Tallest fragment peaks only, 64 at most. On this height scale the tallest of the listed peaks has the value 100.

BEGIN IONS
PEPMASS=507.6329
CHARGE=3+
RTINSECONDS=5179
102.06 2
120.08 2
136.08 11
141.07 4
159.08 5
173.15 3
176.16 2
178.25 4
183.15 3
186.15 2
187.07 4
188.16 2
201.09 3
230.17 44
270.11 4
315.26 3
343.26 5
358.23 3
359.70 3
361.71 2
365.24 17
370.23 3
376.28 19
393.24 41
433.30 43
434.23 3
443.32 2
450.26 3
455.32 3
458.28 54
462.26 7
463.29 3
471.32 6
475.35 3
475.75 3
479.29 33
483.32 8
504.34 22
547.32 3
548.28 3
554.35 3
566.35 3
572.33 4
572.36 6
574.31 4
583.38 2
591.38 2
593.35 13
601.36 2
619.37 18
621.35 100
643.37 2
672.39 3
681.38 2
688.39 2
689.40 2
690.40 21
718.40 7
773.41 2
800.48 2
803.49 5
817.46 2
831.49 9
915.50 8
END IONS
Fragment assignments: 136.08 [Imm-Y] | 159.08 [internal AD-CO] | 187.07 [internal AD] | 230.17 [tag ion] | 315.26 [a1+] | 343.26 [b1+] | 376.28 [y1+] | 433.30 [y2+] | 458.28 [b2+] | 504.34 [y3+] | 593.35 [a3+] | 601.36 [y4-H2O+] | 619.37 [y4+] | 621.35 [b3+] | 672.39 [y5-H2O+] | 690.40 [y5+] | 718.40 [b4+] | 803.49 [y6+] | 831.49 [b5+]
Peptide candidates:
* (tmt)-IDYPIADAGK(tmt) (confidence 99%)
Modified residues: a TMT 6/10/11-plex tag on the N-terminus and a TMT 6/10/11-plex tag on K10
Molecular formula: C64[13C]8H115N13[15N]2O20
Explained intensity: 63%
Bond coverage: 9 of 9
Protein's organism: Desulfitobacterium hafniense
Observed mass: 1519.877 Da

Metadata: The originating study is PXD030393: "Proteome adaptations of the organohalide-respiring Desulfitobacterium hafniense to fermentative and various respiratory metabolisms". Origin (species): Desulfitobacterium hafniense DCB-2. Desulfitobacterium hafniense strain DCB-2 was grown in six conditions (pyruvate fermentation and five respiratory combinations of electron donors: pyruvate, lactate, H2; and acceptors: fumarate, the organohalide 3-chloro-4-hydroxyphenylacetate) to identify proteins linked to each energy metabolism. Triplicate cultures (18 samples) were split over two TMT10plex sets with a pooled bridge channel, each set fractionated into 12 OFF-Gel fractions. enzyme=trypsin. Fragmentation: HCD; instrument: Orbitrap Fusion Lumos.